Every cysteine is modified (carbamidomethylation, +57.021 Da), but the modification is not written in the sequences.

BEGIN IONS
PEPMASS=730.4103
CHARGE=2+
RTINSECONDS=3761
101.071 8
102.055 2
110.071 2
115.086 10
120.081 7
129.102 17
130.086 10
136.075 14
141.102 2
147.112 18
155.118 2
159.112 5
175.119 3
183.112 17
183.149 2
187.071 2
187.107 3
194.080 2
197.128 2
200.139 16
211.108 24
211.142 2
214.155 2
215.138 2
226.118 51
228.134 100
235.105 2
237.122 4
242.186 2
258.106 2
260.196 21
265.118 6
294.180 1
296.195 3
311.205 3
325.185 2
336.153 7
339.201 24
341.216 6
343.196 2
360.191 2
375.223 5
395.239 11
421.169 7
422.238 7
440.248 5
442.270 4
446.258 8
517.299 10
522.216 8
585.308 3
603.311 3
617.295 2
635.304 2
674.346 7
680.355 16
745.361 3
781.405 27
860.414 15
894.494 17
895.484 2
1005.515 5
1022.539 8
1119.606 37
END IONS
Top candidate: LNLPQITYAADIK
P(correct): 99%
Modified residues: none | Calculated mass: 1458.8082 Da | Precursor error: -1.5 ppm | Explained intensity: 80% | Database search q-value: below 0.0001 | Protein: Electron transfer flavoprotein alpha/beta-subunit N-terminal domain-containing protein (HMPREF9195_00089, A0AA87NU80) | Residues whose order the peaks leave open: L1-N2
Annotation: {"147.112": "y1", "260.196": "y2", "375.223": "y3", "446.258": "y4", "517.299": "y5", "680.355": "y6", "781.405": "y7", "894.494": "y8", "1022.539": "y9", "1119.606": "y10", "228.134": "b2", "341.216": "b3", "129.102": "y1-H2O", "130.086": "y1-NH3", "242.186": "y2-H2O", "1005.515": "y9-NH3", "211.108": "b2-NH3", "200.139": "a2", "183.149": "int(LP-CO)", "187.071": "int(AD)", "197.128": "int(IT-H2O)", "211.142": "int(LP)", "215.138": "int(IT)", "226.118": "int(PQ)", "235.105": "int(YA)", "237.122": "int(TY-CO)", "258.106": "int(AAD)", "265.118": "int(TY)", "325.185": "int(NLP)", "336.153": "int(TYA)", "339.201": "int(LPQ)", "343.196": "int(QIT)", "421.169": "int(YAAD)", "440.248": "int(PQIT)", "603.311": "int(PQITY)", "674.346": "int(PQITYA)", "101.071": "Imm-Q", "136.075": "Imm-Y"}

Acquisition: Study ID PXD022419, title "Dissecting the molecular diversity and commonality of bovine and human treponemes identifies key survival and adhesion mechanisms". Conditions of this sample: material: cell pellet. The sample was digested using trypsin. The data come from Q Exactive.